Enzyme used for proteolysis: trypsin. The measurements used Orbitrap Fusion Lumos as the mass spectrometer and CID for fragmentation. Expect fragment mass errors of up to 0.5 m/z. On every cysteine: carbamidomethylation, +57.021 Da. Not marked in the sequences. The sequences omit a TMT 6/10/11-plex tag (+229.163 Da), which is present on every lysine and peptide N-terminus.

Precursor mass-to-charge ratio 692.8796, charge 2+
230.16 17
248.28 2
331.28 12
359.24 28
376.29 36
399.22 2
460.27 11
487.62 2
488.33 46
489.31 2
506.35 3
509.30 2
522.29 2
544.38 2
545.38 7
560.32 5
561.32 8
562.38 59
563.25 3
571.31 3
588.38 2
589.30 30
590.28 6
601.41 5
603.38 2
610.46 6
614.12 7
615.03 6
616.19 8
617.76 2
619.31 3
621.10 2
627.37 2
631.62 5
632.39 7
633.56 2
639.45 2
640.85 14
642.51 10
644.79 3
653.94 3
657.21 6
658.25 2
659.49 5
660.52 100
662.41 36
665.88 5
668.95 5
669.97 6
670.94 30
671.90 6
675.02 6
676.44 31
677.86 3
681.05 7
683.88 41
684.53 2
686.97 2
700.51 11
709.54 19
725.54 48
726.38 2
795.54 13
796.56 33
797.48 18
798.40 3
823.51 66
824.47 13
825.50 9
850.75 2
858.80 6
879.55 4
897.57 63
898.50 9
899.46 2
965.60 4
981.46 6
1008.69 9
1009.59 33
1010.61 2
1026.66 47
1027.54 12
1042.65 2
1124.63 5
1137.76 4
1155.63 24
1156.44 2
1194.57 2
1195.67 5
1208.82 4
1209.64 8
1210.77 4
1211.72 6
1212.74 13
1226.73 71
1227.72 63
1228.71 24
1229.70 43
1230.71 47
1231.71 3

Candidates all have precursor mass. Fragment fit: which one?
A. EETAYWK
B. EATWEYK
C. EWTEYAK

Candidate A, EETAYWK. Matches among the b and y ions: 13 for A, 4 for B and 6 for C.

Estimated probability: 0.99
Annotated peaks: 331.28 -> a1+ | 359.24 -> b1+ | 376.29 -> y1+ | 460.27 -> a2+ | 488.33 -> b2+ | 489.31 -> b2+ M+1 | 544.38 -> y2-H2O+ | 545.38 -> y2-NH3+ | 561.32 -> a3+ | 562.38 -> y2+ | 563.25 -> y2+ M+1 | 571.31 -> b3-H2O+ | 589.30 -> b3+ | 590.28 -> b3+ M+1 | 632.39 -> a4+ | 642.51 -> b4-H2O+ | 660.52 -> b4+ | 683.88 -> precursor-H2O++ | 725.54 -> y3+ | 726.38 -> y3+ M+1 | 795.54 -> a5+ | 796.56 -> y4+ | 797.48 -> y4+ M+1 | 823.51 -> b5+ | 824.47 -> b5+ M+1 | 879.55 -> y5-H2O+ | 897.57 -> y5+ | 898.50 -> y5+ M+1 | 1008.69 -> y6-H2O+ | 1009.59 -> b6+ | 1010.61 -> b6+ M+1 | 1026.66 -> y6+ | 1027.54 -> y6+ M+1